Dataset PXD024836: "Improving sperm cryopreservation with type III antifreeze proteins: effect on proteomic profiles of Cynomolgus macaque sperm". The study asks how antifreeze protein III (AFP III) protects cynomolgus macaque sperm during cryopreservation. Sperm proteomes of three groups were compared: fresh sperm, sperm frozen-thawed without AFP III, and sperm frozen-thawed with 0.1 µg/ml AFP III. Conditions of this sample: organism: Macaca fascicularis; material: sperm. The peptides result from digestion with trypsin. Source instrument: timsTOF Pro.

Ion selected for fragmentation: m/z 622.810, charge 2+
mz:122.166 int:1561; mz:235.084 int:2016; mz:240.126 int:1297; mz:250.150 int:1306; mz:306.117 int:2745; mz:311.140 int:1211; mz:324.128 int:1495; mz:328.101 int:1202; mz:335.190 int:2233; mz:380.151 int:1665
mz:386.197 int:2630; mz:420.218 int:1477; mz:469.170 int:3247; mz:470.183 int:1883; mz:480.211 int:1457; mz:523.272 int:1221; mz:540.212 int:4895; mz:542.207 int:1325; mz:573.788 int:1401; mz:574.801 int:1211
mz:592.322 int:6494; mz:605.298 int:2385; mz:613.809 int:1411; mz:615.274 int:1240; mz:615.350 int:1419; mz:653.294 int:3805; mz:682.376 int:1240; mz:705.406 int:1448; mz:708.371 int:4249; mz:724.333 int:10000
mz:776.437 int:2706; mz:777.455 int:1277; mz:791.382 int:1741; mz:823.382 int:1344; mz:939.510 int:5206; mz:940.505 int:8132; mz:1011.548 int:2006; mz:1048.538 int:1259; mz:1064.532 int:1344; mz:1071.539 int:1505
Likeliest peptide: D[-18.0106]HAYALAVSSTK (confidence 0.85)
Modified residues: dehydration on D1
Calculated mass: 1243.6197 Da
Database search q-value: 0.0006
Measured neutral mass: 1243.605 Da
Order taken from the database: D1-H2, V8-S9, S10-K12
Peaks accounted for: 724.33 [b7], 592.32 [y6], 939.51 [y9], 540.21 [b5], 653.29 [b6], 469.17 [b4], 306.12 [b3], 776.44 [y8], 335.19 [y3], 235.08 [b2], 705.41 [y7], 613.81 [prec-H2O(2+)]